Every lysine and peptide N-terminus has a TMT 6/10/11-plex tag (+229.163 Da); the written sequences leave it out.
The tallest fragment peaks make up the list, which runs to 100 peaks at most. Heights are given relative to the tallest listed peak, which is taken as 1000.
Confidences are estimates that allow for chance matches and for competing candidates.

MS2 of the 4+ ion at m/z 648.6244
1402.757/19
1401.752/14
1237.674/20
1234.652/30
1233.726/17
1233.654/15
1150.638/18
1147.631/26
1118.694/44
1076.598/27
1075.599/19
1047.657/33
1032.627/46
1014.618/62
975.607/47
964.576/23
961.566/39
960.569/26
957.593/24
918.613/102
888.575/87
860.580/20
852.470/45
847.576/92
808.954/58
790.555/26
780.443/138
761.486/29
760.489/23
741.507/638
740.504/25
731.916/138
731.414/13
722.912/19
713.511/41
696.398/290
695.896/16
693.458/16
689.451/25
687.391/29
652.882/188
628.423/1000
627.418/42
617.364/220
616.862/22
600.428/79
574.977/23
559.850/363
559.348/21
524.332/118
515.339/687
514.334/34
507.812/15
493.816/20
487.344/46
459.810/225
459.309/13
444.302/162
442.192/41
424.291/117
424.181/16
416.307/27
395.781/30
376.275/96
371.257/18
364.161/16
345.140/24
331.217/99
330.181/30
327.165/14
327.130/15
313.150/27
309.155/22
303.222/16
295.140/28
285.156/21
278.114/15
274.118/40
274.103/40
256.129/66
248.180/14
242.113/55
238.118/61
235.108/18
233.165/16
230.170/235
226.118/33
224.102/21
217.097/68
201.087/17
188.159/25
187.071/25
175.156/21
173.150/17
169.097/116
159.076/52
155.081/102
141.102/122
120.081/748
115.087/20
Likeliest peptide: TLALLFSGPASADAEAGGKK
Match probability: 99%
Monoisotopic mass: 2590.4939 Da
Matched intensity: 89%
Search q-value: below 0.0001
Species: Equus caballus
Observed mass: 2590.468 Da
Peak identities:
Imm-F: 120.081
internal-PA-CO: 141.102
internal-GP: 155.081
internal-AS: 159.076
internal-PA: 169.097
internal-AD: 187.071
internal-AE: 201.087
internal-FS-H2O: 217.097
internal-SGP-H2O: 224.102
internal-GPA: 226.118
tag ion: 230.170
internal-FS: 235.108
internal-PAS-H2O: 238.118
internal-SGP: 242.113
internal-PAS: 256.129
internal-SAD: 274.103
a1: 303.222
internal-SGPA: 313.150
internal-PASA: 327.165
b1: 331.217
internal-ASAD: 345.140
y1: 376.275
y3^2: 395.781
a2: 416.307
y4^2: 424.291
internal-PASAD: 442.192
b2: 444.302
y5^2: 459.810
a3: 487.344
b3: 515.339
y6^2: 524.332
y7^2: 559.850
a4: 600.428
y8^2: 617.364
b4: 628.423
y9^2: 652.882
y10-H2O^2: 687.391
y10^2: 696.398
a5: 713.511
y11-H2O^2: 722.912
y11^2: 731.916
b5: 741.507
y12^2: 780.443
y3: 790.555
y13^2: 808.954
y4: 847.576
y14^2: 852.470
a6: 860.580
b6: 888.575
y5: 918.613
b7-H2O: 957.593
b7: 975.607
b8-H2O: 1014.618
b8: 1032.627
y6: 1047.657
y7: 1118.694
y8: 1233.726

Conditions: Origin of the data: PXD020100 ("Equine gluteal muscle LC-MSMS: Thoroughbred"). Sample: Equus caballus. Sample details: strain: Thoroughbred; material: gluteus medius muscle; mixed groups: 5 RER-susceptible and 5 control horses in one TMT11 multiplex. enzyme=trypsin. Recorded on Q Exactive HF.